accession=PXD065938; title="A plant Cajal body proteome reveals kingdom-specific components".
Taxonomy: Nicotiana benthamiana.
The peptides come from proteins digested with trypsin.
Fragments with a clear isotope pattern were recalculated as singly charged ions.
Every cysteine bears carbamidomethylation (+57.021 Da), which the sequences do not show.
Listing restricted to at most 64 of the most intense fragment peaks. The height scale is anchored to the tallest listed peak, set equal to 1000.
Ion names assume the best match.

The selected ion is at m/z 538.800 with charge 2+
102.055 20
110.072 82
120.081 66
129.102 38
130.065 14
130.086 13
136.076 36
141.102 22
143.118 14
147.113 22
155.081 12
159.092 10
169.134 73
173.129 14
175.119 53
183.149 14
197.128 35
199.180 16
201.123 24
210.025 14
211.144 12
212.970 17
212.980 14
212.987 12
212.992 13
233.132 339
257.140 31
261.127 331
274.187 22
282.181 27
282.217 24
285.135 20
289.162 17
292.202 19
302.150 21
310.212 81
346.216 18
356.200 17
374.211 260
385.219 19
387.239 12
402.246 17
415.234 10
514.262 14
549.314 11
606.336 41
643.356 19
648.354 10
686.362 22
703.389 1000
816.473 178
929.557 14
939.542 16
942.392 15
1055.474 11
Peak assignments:
F immonium	120.081
int. PG	155.081
y1	175.119
int. IP-CO	183.149
b2-CH4SO	197.128
int. IP	211.144
a2	233.132
b2	261.127
y3	289.162
int. PGF	302.150
b3-CH4SO	310.212
a3	346.216
b3-H2O	356.200
b3	374.211
y4-NH3	385.219
y4	402.246
int. IPGF	415.234
y5	549.314
y6	606.336
y7-NH3	686.362
y7	703.389
y8	816.473
y9	929.557
Proposed sequence: M[Oxidation]IIPGFIGGR
Match confidence: high, 99%
PTMs: oxidation on M1 | Chemical formula: C49H81N13O12S | Theoretical neutral mass: 1075.5848 Da | Matched intensity: 79% | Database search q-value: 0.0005